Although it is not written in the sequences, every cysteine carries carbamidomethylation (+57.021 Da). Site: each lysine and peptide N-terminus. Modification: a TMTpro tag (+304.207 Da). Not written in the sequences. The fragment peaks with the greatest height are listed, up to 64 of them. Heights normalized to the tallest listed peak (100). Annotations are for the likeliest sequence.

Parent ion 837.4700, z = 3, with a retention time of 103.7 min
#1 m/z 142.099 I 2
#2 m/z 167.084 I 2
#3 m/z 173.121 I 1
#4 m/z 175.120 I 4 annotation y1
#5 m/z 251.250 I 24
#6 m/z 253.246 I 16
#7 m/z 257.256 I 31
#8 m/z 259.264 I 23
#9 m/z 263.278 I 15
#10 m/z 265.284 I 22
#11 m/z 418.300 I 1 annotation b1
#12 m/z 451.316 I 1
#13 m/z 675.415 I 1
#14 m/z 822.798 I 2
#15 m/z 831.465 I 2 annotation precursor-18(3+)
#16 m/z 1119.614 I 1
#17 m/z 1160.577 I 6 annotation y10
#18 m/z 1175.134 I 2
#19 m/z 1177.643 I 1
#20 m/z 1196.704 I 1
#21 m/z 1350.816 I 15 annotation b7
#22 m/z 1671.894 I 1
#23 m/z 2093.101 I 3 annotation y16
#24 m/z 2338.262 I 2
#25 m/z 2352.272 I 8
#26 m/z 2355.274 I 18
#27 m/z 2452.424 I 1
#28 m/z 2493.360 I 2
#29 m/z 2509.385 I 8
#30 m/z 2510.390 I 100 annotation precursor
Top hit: LGINKTDPSTLTEEEVR
Confidence: low
Observed mass: 2509.388 Da

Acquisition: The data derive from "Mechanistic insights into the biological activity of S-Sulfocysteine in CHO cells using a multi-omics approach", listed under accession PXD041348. Sample from Cricetulus griseus. The sample: run type: fraction series; strain: CHO-K1 GS; material: cells; extract: tryptic peptides, high pH reversed-phase fraction; fraction: fraction 3. The digesting enzyme was trypsin. Instrument used: timsTOF Pro.